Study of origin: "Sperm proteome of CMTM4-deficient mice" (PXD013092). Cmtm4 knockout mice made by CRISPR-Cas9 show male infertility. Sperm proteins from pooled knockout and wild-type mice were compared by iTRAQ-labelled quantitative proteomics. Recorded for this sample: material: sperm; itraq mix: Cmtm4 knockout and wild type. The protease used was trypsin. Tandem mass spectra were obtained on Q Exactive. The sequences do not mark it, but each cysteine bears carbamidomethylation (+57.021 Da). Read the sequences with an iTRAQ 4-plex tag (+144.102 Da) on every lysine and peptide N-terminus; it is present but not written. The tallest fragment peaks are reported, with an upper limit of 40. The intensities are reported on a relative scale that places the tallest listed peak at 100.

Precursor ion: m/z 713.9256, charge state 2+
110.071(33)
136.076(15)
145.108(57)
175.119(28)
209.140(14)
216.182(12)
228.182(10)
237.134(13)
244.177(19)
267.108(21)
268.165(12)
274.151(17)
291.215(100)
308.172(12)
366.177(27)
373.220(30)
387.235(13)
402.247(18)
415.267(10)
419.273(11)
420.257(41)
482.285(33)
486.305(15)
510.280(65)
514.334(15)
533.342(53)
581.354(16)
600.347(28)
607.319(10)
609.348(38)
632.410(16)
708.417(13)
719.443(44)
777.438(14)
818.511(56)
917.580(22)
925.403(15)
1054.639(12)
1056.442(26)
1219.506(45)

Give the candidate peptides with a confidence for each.
VEHVVSVLEK
Confidence in the match: confident, 99%

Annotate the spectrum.
291.215 [y1 +K], 420.257 [y2 +E], 533.342 [y3 +L], 632.410 [y4 +V], 719.443 [y5 +S], 818.511 [y6 +V], 917.580 [y7 +V], 1054.639 [y8 +H], 244.177 [b1 +V], 373.220 [b2 +E], 510.280 [b3 +H], 609.348 [b4 +V], 708.417 [b5 +V], 402.247 [y2-H2O], 777.438 [b6-H2O], 216.182 [a1], 482.285 [a3], 581.354 [a4], 209.140 [HV-CO internal], 237.134 [HV internal], 267.108 [EH internal], 366.177 [EHV internal], 110.071 [imm(H)], 145.108 [whole tag]

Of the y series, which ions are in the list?
y1, y2, y3, y4, y5, y6, y7 and y8.

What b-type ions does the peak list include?
b1, b2, b3, b4 and b5.

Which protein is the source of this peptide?
UDP-glucose:glycoprotein glucosyltransferase 1 (Uggt1, Q6P5E4), residues 586 to 595.

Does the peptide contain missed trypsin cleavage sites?
Missed cleavages: none.